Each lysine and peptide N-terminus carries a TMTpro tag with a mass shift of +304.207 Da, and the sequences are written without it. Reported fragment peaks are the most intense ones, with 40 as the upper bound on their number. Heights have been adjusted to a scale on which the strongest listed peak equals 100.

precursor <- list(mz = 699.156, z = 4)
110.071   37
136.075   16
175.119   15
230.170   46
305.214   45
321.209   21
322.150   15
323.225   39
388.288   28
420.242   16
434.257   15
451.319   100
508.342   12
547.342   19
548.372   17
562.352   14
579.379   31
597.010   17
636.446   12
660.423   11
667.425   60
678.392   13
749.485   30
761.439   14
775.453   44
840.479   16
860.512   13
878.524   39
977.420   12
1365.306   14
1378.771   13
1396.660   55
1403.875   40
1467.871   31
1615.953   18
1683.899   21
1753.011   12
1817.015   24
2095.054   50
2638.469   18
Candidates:
1) EIIDM(ox)IKPDHVEGIQK - 0.99
Modifications: oxidation on M5; Elemental formula: C106[13C]21H212N24[15N]6O36S; Calculated monoisotopic mass: 2792.5928 Da; Share of listed intensity explained: 51%; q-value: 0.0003; From protein: Kinectin (Ktn1, Q61595); Location: 253-268; Species: Mus musculus
Fragment annotation: 451.319 = y1 +K | 579.379 = y2 +Q | 749.485 = y4 +GI | 878.524 = y5 +E | 434.257 = b1 +E | 547.342 = b2 +I | 660.423 = b3 +I | 775.453 = b4 +D | 1467.871 = b7 +M(ox)IK | 840.479 = b9++ +PD | 1817.015 = b10 +H | 562.352 = y2-NH3 | 860.512 = y5-H2O | 1403.875 = b7-CH4SO | 1615.953 = b9-CH4SO | 1753.011 = b10-CH4SO | 110.071 = immonium H | 305.214 = whole tag

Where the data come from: The material is from Mus musculus. The sample: strain: C57BL/6J; genotype: wild type; mixed in run: ages 6, 15, 24 and 30 months. Digestion: trypsin. Spectra were acquired on Orbitrap Fusion Lumos.